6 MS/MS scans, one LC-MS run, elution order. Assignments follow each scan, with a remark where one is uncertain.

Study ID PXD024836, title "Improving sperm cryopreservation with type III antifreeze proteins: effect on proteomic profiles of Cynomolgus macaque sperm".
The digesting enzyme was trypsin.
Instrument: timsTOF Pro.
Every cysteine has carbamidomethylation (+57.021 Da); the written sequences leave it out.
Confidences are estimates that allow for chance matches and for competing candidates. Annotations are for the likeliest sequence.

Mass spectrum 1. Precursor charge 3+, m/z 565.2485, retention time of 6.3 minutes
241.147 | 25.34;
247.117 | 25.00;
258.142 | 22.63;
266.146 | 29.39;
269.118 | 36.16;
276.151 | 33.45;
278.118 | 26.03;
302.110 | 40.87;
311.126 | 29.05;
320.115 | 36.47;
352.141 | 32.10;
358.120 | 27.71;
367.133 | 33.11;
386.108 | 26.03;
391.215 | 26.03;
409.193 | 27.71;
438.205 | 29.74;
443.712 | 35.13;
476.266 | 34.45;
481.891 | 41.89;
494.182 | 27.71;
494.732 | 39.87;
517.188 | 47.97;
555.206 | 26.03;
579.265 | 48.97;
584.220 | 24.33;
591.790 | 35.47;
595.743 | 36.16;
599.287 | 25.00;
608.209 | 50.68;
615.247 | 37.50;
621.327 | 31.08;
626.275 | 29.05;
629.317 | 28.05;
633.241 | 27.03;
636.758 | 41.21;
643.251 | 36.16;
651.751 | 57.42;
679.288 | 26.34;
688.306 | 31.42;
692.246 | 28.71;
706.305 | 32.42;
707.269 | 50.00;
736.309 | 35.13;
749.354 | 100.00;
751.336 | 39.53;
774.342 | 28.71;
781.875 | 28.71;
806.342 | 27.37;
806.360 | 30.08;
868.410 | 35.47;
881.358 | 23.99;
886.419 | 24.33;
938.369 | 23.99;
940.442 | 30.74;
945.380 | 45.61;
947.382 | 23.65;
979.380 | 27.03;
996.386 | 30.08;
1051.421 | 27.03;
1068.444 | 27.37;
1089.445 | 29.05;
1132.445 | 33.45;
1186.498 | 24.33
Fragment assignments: y2 276.15; y4 476.27; y7 749.35; y8 886.42; y8(2+) 443.71; b3 320.12; b5 608.21; b6 707.27; b8 945.38; y2-H2O 258.14; y8-H2O 868.41; y11-NH3(2+) 599.29; y12-NH3(2+) 679.29; b3-H2O 302.11; b12-NH3(2+) 651.75
Putative peptide: SYS[-18.0106]CQVTHEGSTVEK, outside chance, 20% / S[-18.0106]YSCQVTHEGSTVEK, outside chance, 20%
These differ only in where the modification sits.

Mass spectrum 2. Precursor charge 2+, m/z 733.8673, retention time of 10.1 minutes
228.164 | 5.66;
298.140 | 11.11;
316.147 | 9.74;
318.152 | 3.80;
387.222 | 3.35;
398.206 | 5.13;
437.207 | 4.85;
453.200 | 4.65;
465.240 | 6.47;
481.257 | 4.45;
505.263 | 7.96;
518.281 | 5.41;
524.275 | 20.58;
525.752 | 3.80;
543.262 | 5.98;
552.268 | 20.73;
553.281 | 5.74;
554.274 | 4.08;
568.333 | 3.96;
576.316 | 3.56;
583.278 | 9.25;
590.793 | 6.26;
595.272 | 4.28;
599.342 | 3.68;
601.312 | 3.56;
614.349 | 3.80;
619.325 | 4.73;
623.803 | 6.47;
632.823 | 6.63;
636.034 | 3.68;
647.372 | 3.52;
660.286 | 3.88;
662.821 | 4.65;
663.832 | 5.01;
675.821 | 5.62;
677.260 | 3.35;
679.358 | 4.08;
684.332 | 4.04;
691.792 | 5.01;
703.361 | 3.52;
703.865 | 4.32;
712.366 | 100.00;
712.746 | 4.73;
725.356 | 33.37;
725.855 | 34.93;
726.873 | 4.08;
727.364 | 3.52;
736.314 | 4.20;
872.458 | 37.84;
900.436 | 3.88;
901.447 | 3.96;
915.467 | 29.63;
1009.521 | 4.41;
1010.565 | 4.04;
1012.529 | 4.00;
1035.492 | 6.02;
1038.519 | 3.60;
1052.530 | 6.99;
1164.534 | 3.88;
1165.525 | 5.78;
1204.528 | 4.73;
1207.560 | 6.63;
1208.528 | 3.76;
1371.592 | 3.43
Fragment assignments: y4 518.28; y7 915.47; y8 1052.53; y9(2+) 576.32; y11(2+) 684.33; b3 316.15; b5 552.27; b10 1207.56; y8-NH3 1035.49; y11-NH3(2+) 675.82; b3-H2O 298.14; b10-H2O(2+) 595.27; a5 524.28; precursor-NH3(2+) 725.36; precursor-NH3(2+) 13C 725.86
Putative peptide: VSEVHPEK[+43.0058]EELK, favoured, 80%

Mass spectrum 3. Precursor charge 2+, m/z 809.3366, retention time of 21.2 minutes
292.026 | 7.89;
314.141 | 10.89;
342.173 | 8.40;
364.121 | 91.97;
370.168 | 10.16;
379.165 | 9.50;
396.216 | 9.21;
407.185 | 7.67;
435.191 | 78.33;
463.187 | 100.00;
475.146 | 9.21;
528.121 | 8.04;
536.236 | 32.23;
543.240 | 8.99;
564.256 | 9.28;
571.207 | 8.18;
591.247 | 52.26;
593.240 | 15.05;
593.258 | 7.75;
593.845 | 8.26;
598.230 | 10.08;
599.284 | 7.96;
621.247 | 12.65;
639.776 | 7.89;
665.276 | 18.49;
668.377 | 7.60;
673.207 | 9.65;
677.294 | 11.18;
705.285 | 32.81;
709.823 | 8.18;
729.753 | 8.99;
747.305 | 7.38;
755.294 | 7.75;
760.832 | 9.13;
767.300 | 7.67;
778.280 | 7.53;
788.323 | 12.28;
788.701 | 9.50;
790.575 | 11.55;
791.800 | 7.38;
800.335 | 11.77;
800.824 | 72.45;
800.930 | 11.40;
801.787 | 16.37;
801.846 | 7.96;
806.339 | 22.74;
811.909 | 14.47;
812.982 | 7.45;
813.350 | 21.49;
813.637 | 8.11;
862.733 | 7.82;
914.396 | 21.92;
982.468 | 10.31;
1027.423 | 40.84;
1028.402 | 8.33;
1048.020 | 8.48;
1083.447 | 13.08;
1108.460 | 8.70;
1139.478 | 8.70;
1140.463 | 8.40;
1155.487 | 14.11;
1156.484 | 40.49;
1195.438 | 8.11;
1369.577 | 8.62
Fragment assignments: y3 407.19; y4 536.24; y5 665.28; y8 1027.42; y9 1155.49; y11 1369.58; b3 364.12; b4 463.19; b5 591.25; b6 705.29; b7 806.34; b7-H2O 788.32; a4 435.19; a6 677.29; precursor-H2O(2+) 800.34; precursor-NH3(2+) 800.82; int(VQN) 342.17
Putative peptide: [-18.0106]-EHDVQNTFEEMEK, favoured, 75%

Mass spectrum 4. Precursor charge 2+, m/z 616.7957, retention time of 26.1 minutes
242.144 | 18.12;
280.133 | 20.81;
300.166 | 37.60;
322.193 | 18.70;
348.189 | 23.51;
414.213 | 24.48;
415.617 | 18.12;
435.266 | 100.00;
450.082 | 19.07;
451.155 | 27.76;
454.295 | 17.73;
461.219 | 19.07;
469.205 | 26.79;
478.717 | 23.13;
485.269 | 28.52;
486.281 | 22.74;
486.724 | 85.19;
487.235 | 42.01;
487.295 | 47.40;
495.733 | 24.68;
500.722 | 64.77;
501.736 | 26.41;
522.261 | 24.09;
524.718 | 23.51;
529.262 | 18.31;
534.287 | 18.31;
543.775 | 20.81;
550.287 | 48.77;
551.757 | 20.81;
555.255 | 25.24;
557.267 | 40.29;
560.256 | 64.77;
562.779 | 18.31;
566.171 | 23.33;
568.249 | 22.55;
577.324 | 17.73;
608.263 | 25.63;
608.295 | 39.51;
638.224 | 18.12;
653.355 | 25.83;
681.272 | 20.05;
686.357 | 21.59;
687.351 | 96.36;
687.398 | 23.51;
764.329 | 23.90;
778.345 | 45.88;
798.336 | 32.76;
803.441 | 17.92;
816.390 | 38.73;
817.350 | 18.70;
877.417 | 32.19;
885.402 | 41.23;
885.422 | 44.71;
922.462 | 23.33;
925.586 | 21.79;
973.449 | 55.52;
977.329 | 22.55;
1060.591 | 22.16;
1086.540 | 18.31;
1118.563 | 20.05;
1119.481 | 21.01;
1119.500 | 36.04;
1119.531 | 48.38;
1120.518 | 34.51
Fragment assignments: y2 322.19; y3 435.27; y4 550.29; y5 687.35; y6 816.39; y7 885.42; y8(2+) 486.72; y9 1119.53; y9(2+) 560.26; b3 348.19; b7 798.34; y9-NH3(2+) 551.76; precursor-NH3(2+) 608.30; int(S[-18.0106]EHD) 451.16
Putative peptide: IFSS[-18.0106]EHDIFR, probable, 90%

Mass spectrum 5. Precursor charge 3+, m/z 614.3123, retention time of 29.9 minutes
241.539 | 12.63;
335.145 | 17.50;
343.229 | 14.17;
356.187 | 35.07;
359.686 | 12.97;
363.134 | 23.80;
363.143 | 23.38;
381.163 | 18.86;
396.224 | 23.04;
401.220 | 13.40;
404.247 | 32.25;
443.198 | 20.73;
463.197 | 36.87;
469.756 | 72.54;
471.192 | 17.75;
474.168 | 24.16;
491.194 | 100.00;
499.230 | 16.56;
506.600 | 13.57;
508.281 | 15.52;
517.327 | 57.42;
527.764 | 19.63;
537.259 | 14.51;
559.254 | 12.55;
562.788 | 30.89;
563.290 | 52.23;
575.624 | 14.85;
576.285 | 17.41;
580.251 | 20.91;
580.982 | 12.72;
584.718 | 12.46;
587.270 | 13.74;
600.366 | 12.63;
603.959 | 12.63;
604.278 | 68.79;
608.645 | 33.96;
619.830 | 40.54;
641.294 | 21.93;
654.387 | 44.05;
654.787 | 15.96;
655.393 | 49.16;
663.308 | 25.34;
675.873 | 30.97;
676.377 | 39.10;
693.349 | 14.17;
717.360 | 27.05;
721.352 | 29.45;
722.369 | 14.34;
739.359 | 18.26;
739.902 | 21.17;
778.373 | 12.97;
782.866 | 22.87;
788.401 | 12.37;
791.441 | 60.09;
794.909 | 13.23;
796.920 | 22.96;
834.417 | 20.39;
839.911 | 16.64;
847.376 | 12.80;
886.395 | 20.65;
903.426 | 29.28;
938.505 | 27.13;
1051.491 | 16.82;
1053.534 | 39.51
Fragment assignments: y4 404.25; y5 517.33; y6 654.39; y7 791.44; y7(2+) 396.22; y8 938.51; y8(2+) 469.76; y9 1053.53; y10(2+) 562.79; y12(2+) 675.87; y13(2+) 739.90; y14(2+) 796.92; b3 363.14; b4 491.19; b5 604.28; b6 717.36; b7 788.40; b8 903.43; b4-NH3 474.17; b8-NH3 886.40; b14-NH3(2+) 782.87; a3 335.15; a4 463.20; a5 576.29; precursor-NH3(3+) 608.65; int(NQL) 356.19; int(ADFH) 471.19; y12(2+) 13C 676.38
Putative peptide: [-18.0106]-EHNQLLADFHHIGSIK, uncertain, 45%

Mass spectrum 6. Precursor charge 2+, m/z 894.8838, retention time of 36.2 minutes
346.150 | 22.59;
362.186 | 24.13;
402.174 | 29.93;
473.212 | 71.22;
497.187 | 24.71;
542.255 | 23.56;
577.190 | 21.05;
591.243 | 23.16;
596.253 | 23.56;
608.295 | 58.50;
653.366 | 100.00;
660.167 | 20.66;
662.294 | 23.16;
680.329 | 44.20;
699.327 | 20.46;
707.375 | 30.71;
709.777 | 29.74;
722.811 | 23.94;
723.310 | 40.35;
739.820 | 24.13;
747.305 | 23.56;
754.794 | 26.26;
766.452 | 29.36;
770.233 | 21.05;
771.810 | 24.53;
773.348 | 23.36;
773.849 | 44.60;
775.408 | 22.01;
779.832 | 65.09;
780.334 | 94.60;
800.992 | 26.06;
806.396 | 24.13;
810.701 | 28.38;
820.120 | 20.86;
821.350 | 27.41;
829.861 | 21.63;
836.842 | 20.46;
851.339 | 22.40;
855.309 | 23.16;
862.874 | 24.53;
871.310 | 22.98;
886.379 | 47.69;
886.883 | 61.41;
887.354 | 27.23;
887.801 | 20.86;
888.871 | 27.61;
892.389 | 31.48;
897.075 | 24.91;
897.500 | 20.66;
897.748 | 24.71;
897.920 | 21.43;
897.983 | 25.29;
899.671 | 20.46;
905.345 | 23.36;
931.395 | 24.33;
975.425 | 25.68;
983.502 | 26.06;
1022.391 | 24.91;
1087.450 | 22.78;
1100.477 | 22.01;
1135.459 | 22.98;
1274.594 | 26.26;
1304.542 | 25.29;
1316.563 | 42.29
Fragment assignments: y5 608.30; y6 707.38; y9 1100.48; y11 1316.56; y12(2+) 722.81; y13(2+) 779.83; b4 473.21; precursor-NH3(2+) 886.38; y12(2+) 13C 723.31; y13(2+) 13C 780.33; precursor-NH3(2+) 13C 886.88
Putative peptide: MVNQN[+0.9840]TYDDVAQDFK, favoured, 65%